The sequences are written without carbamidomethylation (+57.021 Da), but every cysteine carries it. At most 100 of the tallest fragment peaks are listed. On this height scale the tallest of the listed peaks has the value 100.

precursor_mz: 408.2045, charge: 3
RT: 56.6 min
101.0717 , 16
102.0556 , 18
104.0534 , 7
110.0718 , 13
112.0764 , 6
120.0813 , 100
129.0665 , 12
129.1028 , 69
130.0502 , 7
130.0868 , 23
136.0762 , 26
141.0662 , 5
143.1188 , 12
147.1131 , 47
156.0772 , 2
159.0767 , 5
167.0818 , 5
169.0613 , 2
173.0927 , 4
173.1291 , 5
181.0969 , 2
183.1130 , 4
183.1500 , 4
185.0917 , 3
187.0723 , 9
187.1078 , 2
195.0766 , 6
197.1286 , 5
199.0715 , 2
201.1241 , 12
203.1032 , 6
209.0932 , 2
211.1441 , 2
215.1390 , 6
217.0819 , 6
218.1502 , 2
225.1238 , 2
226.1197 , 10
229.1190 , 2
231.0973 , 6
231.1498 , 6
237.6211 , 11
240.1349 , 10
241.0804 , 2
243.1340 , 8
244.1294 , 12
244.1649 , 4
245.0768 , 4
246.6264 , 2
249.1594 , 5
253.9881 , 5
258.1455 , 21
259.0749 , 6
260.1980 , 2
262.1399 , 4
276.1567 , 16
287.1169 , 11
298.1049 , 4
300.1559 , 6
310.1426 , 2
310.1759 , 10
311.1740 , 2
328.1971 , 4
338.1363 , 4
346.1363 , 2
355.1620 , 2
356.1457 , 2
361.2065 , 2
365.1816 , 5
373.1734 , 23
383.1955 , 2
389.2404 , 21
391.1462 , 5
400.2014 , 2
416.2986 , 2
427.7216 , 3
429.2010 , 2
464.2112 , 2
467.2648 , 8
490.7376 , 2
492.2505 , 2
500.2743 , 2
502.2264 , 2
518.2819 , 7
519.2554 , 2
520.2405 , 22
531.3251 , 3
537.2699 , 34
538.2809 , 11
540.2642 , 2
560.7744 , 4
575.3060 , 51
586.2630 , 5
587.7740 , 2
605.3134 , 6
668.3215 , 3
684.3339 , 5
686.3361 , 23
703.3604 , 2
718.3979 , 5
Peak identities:
| m/z | ion |
|---|---|
| 147.1131 | y1 |
| 276.1567 | y2 |
| 389.2404 | y3 |
| 518.2819 | y4 |
| 575.3060 | y5 |
| 703.3604 | y6 |
| 244.1294 | b2 |
| 373.1734 | b3 |
| 520.2405 | b4 |
| 129.1028 | y1-H2O |
| 130.0868 | y1-NH3 |
| 258.1455 | y2-H2O |
| 500.2743 | y4-H2O |
| 686.3361 | y6-NH3 |
| 226.1197 | b2-H2O |
| 355.1620 | b3-H2O |
| 356.1457 | b3-NH3 |
| 502.2264 | b4-H2O |
| 159.0767 | int GE-CO |
| 169.0613 | int GE-H2O |
| 187.0723 | int GE |
| 215.1390 | int EL-CO |
| 217.0819 | int N(+0.98)E-CO |
| 225.1238 | int EL-H2O |
| 243.1340 | int EL |
| 245.0768 | int N(+0.98)E |
| 300.1559 | int GEL |
| 429.2010 | int GELE |
| 101.0717 | immonium Q |
| 102.0556 | immonium E |
| 120.0813 | immonium F |
Top candidate: KN(+0.98)EFQGELEK
Confidence: 0.99
Modifications: deamidation on N2
Molecular formula: C53H83N13O20
Theoretical neutral mass: 1221.5877 Da
Error: +3.2 ppm
Intensity explained: 59%
Protein: Golgi membrane protein 1 (GOLM1, Q8NBJ4)
Order not shown by the fragments: K1-N2

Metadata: The biological source of the sample is Homo sapiens. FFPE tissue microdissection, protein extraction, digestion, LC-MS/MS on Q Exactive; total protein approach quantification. The sample: material: colorectal tissue, microdissected cells (FFPE); clinical group: adenoma. Protein cleavage by trypsin. Fragmentation: HCD.